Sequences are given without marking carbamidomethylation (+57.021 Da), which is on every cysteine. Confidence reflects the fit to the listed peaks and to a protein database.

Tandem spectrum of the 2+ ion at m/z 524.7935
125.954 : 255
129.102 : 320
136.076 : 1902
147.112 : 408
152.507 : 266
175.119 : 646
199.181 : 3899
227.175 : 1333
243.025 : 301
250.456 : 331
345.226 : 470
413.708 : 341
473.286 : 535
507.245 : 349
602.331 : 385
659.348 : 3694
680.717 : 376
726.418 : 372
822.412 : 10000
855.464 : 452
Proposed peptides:
1. LLYGEQAVR, high, 99%
Mods: none
Calculated monoisotopic mass: 1047.5713 Da
Share of listed intensity explained: 86%
Species: Trichoplusia ni
Observed mass: 1047.572 Da
Order not shown by the fragments: A7-V8
Peak assignments: 136.076 [immonium Y], 175.119 [y1], 199.181 [a2], 227.175 [b2], 345.226 [y3], 473.286 [y4], 602.331 [y5], 659.348 [y6], 822.412 [y7]

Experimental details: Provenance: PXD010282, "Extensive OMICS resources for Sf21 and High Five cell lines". The study covers Spodoptera frugiperda and Trichoplusia ni. The sample: strain: High Five; material: cells; extract: tryptic peptides, high pH reversed-phase prefractionated; method: MaxQuant Andromeda peak list, HCD FTMS. Digestion was done with trypsin. The peak lists were processed by MaxQuant, which moves fragments of known charge to their 1+ m/z.